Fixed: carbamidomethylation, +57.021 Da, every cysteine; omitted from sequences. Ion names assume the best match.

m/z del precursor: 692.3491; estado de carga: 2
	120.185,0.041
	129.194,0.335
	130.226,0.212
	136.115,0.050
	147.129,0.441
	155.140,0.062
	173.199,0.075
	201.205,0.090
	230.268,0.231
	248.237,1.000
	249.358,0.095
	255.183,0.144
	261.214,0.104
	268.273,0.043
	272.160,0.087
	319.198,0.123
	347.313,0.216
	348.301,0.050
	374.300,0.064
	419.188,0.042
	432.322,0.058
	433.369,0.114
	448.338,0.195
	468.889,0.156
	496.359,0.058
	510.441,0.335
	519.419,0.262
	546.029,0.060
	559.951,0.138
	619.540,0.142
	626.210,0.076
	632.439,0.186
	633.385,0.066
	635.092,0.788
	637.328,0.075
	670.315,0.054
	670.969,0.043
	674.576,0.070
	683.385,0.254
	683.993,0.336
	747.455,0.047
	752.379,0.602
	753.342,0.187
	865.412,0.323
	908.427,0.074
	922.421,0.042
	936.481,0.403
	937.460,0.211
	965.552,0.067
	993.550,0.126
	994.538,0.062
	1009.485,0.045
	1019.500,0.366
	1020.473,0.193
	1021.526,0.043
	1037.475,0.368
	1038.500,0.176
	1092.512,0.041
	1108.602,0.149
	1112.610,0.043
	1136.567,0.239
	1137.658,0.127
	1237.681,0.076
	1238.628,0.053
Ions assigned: b9 = 1037.48
Leading candidate: DRFSMDLATVTK (prob. 0.60)

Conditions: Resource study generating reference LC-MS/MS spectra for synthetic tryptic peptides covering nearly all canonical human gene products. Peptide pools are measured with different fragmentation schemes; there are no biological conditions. The sample: run type: standard. Fragmentation | HCD. The sample consists of synthetic peptides.